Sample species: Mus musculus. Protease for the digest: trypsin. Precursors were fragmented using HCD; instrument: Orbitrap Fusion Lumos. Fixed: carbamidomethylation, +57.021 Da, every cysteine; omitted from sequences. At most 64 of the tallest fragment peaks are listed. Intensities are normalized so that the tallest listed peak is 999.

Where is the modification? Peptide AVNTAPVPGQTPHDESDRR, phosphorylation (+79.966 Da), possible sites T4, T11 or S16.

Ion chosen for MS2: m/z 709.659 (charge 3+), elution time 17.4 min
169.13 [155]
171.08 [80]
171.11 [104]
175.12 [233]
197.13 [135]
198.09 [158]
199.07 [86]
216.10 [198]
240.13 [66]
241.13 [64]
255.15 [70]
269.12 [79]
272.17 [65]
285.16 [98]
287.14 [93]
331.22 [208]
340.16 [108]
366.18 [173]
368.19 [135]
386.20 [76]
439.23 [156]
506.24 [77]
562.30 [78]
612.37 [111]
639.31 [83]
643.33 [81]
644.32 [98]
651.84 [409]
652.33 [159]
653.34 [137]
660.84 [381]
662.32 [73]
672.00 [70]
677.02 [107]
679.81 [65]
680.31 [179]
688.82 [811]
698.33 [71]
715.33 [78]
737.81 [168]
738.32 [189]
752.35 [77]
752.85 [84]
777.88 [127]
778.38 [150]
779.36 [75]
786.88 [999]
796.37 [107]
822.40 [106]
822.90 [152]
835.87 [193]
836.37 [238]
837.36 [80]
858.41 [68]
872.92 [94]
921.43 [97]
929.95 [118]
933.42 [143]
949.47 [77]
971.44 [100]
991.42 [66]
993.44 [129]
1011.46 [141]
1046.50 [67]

The modification is on T11: AVNTAPVPGQT[Phospho]PHDESDRR. y8^2 at 506.24, y5 at 662.32 and y8 at 1011.46 can be explained by T11 but not by S16. When tested against b4 at 386.20, y12^2 at 737.81 and y14^2 at 835.87, the placement at T11 holds and the placement at T4 does not.

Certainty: secure
Fragment ions: y14-98^2 (786.88) | y12-98^2 (688.82) | y14^2 isotope (836.37) | y1 (175.12) | y2 (331.22) | internal NT (216.10) | y14^2 (835.87) | y12^2 isotope (738.32) | y12^2 (737.81) | internal NT-18 (198.09) | b5-18 (439.23) | internal PV-28 (169.13) | y15-98^2 isotope (822.90) | y8 (1011.46) | internal PV (197.13) | b4-18 (368.19) | y8-18 (993.44) | y17-98^2 (929.95) | y15-98^2 (822.40) | b2 (171.11) | b3 (285.16) | y5-18 (644.32) | y16-98^2 (872.92) | internal NTA (287.14) | internal NTA-18 (269.12) | y8^2 (506.24) | b4 (386.20) | y5 (662.32)